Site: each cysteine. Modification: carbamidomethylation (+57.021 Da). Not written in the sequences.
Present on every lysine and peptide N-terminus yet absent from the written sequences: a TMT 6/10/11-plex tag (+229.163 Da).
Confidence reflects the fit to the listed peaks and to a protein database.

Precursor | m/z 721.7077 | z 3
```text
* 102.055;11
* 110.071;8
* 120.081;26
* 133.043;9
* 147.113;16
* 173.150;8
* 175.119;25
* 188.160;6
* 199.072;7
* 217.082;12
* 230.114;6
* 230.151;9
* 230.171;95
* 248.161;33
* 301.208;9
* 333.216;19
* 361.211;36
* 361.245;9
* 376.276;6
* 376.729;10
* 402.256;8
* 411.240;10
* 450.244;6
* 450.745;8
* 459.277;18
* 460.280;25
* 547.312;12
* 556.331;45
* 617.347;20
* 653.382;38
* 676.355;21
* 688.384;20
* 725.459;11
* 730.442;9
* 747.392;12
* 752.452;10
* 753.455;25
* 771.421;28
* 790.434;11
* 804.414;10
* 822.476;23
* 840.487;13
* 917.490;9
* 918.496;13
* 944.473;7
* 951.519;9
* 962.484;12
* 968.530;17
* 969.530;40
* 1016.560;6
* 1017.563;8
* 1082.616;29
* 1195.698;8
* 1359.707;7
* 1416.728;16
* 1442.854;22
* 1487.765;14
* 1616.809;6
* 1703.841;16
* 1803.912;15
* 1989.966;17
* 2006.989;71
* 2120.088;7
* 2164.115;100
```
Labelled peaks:
imm(E): 102.055
imm(F): 120.081
imm(C(cam)): 133.043
y1: 175.119
internal AGT: 230.114
whole tag: 230.171
a1: 333.216
b1: 361.211
b2: 460.280
b3: 547.312
b4: 676.355
y4-NH3: 730.442
b5: 747.392
b6: 804.414
b8-H2O: 944.473
b8: 962.484
y9: 1359.707
y10: 1416.728
y11: 1487.765
y12: 1616.809
y13: 1703.841
Call: MVSEAGTGFCFNTKR (confident)
PTMs: only the fixed ones | Bond coverage: 8 of 14 | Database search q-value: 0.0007 | Protein match: Large ribosomal subunit protein bL33m (MRPL33, O75394) | Precursor neutral mass: 2162.101 Da

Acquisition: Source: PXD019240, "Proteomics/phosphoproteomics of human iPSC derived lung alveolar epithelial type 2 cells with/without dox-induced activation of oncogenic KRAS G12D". Taxonomy: Homo sapiens. Sample conditions: strain: iPSC line with NKX2-1 GFP and SFTPC tdTomato reporters; material: iPSC-derived alveolar epithelial type 2 cells; genotype: doxycycline-inducible KRAS G12D in AAVS1; extract: whole proteome; tmt mix: doxycycline vs vehicle. Proteolysis was carried out with trypsin. The instrument used was Q Exactive HF-X. The software merged each recognised isotope cluster into one peak at charge 1.